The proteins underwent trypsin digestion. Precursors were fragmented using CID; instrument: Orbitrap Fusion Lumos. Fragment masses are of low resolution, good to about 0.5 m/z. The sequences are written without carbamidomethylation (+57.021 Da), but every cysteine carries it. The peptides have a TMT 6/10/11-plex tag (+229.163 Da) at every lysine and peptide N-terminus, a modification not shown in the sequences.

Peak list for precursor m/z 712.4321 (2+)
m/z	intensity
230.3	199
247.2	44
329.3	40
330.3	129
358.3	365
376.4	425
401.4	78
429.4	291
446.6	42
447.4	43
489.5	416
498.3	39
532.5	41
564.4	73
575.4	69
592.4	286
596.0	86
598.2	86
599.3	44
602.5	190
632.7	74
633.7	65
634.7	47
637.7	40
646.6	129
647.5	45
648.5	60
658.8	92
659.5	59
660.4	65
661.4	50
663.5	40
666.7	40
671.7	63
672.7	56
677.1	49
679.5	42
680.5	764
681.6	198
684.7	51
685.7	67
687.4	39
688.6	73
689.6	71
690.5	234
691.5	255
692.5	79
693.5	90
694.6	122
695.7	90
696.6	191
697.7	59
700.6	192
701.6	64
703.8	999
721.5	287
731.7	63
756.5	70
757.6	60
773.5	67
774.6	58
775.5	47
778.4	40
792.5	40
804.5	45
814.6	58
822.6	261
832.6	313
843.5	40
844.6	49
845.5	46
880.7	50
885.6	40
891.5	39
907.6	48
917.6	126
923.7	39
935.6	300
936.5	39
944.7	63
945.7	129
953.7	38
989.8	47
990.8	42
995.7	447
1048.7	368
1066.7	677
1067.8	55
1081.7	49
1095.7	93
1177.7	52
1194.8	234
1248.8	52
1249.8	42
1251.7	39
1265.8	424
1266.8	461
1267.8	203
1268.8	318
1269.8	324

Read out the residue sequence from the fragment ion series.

The precursor appears at m/z 712.4321 with charge 2+; its neutral mass is 1422.850 Da.

With water plus a proton (19.018) as the starting point, the y ladder from the C-terminus reads:
y1 376.4: +357.4 = K(+229.16)
y2 489.5: +113.1 = L/I
y3 602.5: +113.0 = L/I
y5 832.6: +230.1 = a gap that fits D + D, or E + T, or M + V (order open)
y6 995.7: +163.1 = Y
y7 1066.7: +71.0 = A
Spacing between the final y ion and MH+: 357.2 = Q with the terminal +229.16

b series, N-terminal end first, starting from the mass of a proton (1.007):
b1 358.3: +357.3 = Q with the terminal +229.16
b2 429.4: +71.1 = A
b3 592.4: +163.0 = Y
b4 721.5: +129.1 = E
b5 822.6: +101.1 = T
b6 935.6: +113.0 = L/I
b7 1048.7: +113.1 = L/I
The gap from the last b ion to the whole peptide (MH+, less water) is 357.1, which corresponds to K(+229.16)

Answer: the peptide is QAYETILK, with calculated mass 1422.849 Da. Caveat: nothing in these steps tells L from I.

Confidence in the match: 0.99
Interpreted peaks: 376.4 (y1), 489.5 (y2), 602.5 (y3), 832.6 (y5), 995.7 (y6), 1066.7 (y7), 358.3 (b1), 429.4 (b2), 592.4 (b3), 721.5 (b4), 822.6 (b5), 935.6 (b6), 1048.7 (b7), 685.7 (y4-H2O), 814.6 (y5-H2O), 575.4 (b3-NH3), 804.5 (b5-H2O), 917.6 (b6-H2O), 330.3 (a1), 401.4 (a2), 564.4 (a3), 693.5 (a4), 907.6 (a6), 703.8 (parent-H2O^2+), 936.5 (b6 M+1), 1067.8 (y7 M+1)